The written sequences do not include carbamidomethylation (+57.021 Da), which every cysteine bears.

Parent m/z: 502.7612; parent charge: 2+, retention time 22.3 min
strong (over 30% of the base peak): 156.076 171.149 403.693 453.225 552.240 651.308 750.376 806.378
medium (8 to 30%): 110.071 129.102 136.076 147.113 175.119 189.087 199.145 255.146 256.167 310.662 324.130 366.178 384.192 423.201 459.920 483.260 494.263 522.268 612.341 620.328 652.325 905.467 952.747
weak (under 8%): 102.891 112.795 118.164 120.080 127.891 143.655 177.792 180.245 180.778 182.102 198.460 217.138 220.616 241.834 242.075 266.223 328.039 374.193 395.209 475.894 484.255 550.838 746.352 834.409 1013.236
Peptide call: VVGEHVEVH
Certainty: near certain, 99%
PTMs: none | Monoisotopic mass: 1003.5087 Da | Backbone bonds with an ion: 8 of 8 | Taxon: Homo sapiens | Order not shown by the fragments: none
Peak labels:
110.071  imm H
156.076  y1
171.149  a2
199.145  b2
255.146  y2
256.167  b3
310.662  y5^2
324.130  internal GEH
366.178  y3-H2O
384.192  y3
403.693  y7^2
423.201  internal VGEH
453.225  y8^2
483.260  y4
522.268  b5
750.376  b7
806.378  y7

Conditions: Sampled organism(s): Homo sapiens. The spectra were recorded with HCD fragmentation.